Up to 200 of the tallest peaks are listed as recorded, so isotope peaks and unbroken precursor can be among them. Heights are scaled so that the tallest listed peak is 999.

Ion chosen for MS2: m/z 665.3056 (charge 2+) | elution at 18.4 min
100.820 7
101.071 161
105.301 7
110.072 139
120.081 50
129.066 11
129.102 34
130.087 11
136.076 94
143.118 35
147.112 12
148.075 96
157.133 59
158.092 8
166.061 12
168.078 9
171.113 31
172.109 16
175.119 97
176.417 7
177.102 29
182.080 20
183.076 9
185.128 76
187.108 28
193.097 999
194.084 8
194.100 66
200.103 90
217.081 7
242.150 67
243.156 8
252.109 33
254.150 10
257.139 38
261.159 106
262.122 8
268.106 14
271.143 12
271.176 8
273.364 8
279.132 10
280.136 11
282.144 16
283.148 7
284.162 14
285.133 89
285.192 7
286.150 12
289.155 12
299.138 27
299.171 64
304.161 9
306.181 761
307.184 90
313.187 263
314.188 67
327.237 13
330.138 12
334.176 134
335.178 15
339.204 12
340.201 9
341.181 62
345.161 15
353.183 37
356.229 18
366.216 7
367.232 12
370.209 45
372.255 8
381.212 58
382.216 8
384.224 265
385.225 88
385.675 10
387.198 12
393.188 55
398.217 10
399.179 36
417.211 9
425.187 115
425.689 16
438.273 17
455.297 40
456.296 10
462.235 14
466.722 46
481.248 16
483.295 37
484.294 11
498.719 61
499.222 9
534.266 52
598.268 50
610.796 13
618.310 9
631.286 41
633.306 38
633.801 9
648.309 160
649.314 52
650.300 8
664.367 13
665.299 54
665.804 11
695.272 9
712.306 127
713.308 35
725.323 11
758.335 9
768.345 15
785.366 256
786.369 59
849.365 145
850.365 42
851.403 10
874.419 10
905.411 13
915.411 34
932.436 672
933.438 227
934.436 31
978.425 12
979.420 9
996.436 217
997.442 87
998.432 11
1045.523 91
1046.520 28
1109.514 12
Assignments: 110.072 -> immonium H, 120.081 -> immonium F, 136.076 -> immonium Y, 158.092 -> y1-NH3, 175.119 -> y1, 193.097 -> a1, 194.100 -> a1 iso1, 252.109 -> HN internal, 257.139 -> FH-CO internal, 261.159 -> IF internal, 285.133 -> FH internal, 286.150 -> y2-H2O, 304.161 -> y2, 306.181 -> a2, 307.184 -> a2 iso1, 334.176 -> b2, 335.178 -> b2 iso1, 387.198 -> y3-CH4SO, 393.188 -> y6-CH4SO++, 398.217 -> IFH internal, 399.179 -> FHN internal, 425.187 -> y6++, 425.689 -> y6++ iso1, 466.722 -> y7-CH4SO++, 481.248 -> b3, 498.719 -> y7++, 499.222 -> y7++ iso1, 534.266 -> y4-CH4SO, 598.268 -> y4, 618.310 -> b4, 633.306 -> prec-CH4SO++, 648.309 -> y5-CH4SO, 649.314 -> y5-CH4SO iso1, 695.272 -> y5-NH3, 712.306 -> y5, 713.308 -> y5 iso1, 785.366 -> y6-CH4SO, 786.369 -> y6-CH4SO iso1, 849.365 -> y6, 850.365 -> y6 iso1, 932.436 -> y7-CH4SO, 933.438 -> y7-CH4SO iso1, 934.436 -> y7-CH4SO iso2, 978.425 -> y7-H2O, 979.420 -> y7-H2O iso1, 996.436 -> y7, 997.442 -> y7 iso1, 1045.523 -> y8-CH4SO, 1046.520 -> y8-CH4SO iso1, 1109.514 -> y8
ID: [Carbamidomethyl]-YIFHNFM[Oxidation]ER (fairly confident, 85%)
Mods: carbamidomethylation on the N-terminus and oxidation on M7 | Calculated mass: 1328.5972 Da | Precursor mass error: -0.4 ppm | Intensity explained: 69% | Bonds covered: 7 of 8 | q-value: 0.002

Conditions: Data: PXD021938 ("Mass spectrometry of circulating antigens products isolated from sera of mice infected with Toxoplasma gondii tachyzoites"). The sample: organism: Mus musculus infected with Toxoplasma gondii; material: serum; treatment: infection with T. gondii RH tachyzoites; time: 60 h post-infection; extract: immunoprecipitation with anti-ESA mouse serum, SDS-PAGE. Digestion protease: trypsin. What were the spectra measured on? Q Exactive HF.